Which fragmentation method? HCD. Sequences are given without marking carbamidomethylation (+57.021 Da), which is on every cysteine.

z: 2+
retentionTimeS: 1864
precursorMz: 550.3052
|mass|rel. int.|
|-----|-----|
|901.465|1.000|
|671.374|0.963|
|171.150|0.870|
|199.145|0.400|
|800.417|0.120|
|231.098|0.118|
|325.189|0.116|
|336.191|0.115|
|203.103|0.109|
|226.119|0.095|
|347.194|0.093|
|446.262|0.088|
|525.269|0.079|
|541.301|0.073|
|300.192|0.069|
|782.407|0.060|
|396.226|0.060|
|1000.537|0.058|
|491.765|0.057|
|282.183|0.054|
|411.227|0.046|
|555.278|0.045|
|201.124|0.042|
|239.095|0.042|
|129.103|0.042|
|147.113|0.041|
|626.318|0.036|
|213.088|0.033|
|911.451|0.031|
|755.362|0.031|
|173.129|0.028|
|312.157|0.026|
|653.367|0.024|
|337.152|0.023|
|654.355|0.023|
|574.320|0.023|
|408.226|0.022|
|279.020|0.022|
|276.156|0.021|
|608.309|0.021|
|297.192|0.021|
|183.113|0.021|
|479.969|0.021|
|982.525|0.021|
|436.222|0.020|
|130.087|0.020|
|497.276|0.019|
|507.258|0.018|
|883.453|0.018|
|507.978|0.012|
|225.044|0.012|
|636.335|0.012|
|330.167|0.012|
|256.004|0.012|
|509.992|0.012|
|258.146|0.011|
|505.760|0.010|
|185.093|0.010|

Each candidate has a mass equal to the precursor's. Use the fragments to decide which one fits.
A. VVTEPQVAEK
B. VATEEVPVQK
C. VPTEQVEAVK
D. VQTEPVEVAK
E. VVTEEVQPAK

A fits best. Matched b and y fragment ions: 13 for A, 2 for B, 5 for C, 5 for D and 8 for E.

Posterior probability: 99%
Fragment ions:
* 129.103 = y1-H2O
* 130.087 = y1-NH3
* 147.113 = y1
* 171.150 = a2
* 173.129 = int(VT-CO)
* 183.113 = int(VT-H2O)
* 199.145 = b2
* 201.124 = int(VT)
* 203.103 = int(TE-CO)
* 213.088 = int(TE-H2O)
* 226.119 = int(PQ)
* 231.098 = int(TE)
* 258.146 = y2-H2O
* 276.156 = y2
* 282.183 = b3-H2O
* 300.192 = b3
* 325.189 = int(PQV)
* 330.167 = y3-NH3
* 336.191 = y6 2+
* 347.194 = y3
* 396.226 = int(PQVA)
* 411.227 = b4-H2O
* 446.262 = y4
* 491.765 = y9-H2O 2+
* 525.269 = int(PQVAE)
* 541.301 = p-H2O 2+
* 574.320 = y5
* 636.335 = b6-H2O
* 653.367 = y6-H2O
* 654.355 = b6
* 671.374 = y6
* 782.407 = y7-H2O
* 800.417 = y7
* 883.453 = y8-H2O
* 901.465 = y8
* 982.525 = y9-H2O
* 1000.537 = y9